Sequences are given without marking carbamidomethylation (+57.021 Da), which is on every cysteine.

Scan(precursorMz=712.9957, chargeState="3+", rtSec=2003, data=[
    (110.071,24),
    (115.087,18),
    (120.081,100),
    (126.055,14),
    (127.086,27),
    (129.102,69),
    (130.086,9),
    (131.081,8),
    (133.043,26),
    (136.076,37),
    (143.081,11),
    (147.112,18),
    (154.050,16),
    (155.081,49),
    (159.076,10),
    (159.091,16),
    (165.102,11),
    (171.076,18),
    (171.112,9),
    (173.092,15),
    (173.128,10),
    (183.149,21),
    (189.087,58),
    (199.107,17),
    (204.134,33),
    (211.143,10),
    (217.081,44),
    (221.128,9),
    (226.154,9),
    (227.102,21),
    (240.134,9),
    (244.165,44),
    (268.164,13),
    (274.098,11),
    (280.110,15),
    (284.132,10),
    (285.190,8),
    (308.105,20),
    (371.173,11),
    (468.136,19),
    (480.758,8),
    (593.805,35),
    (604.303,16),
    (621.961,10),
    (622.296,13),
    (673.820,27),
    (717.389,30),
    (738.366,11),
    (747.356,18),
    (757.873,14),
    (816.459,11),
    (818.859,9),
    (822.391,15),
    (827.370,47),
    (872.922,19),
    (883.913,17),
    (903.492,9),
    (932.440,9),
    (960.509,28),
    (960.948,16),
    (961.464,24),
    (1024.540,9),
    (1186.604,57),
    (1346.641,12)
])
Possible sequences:
  SEGPLCFCPEGSVLERDGK - 0.99
Mods: only the fixed ones
Explained intensity: 70%
Bonds covered: 14 of 18
Protein match: Pro-epidermal growth factor (EGF, P01133)
Neutral mass: 2135.965 Da
Residues the ladder does not order: S1-E2, P9-E10, E15-D17
Peak annotations: 120.081 imm. F | 127.086 internal GP-CO | 129.102 y(1)-H2O | 130.086 y(1)-NH3 | 133.043 imm. C(cam) | 147.112 y(1) | 155.081 internal GP | 183.149 internal PL-CO | 189.087 a(2) | 199.107 internal PE-CO | 204.134 y(2) | 211.143 internal PL | 217.081 b(2) | 227.102 internal PE | 268.164 internal GPL | 280.110 internal CF-CO | 308.105 internal CF | 371.173 internal PLC | 468.136 internal CFC | 480.758 y(9)²⁺ | 593.805 y(11)²⁺ | 604.303 y(5) | 621.961 y(16)³⁺ | 622.296 y(16)³⁺ iso1 | 673.820 y(12)²⁺ | 717.389 y(6) | 747.356 y(13)²⁺ | 816.459 y(7) | 818.859 y(14)-NH3²⁺ | 827.370 y(14)²⁺ | 883.913 y(15)²⁺ | 903.492 y(8) | 932.440 y(16)²⁺ | 960.509 y(9) | 960.948 y(17)²⁺ | 1186.604 y(11) | 1346.641 y(12)

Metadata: The sample was prepared from Homo sapiens. Sample details: material: urine; clinical group: healthy; extract: protein fraction (ultrafiltration retentate, digested); fraction: fraction 6; method: LC-MS/MS, Q Exactive. Method used for fragmentation: HCD.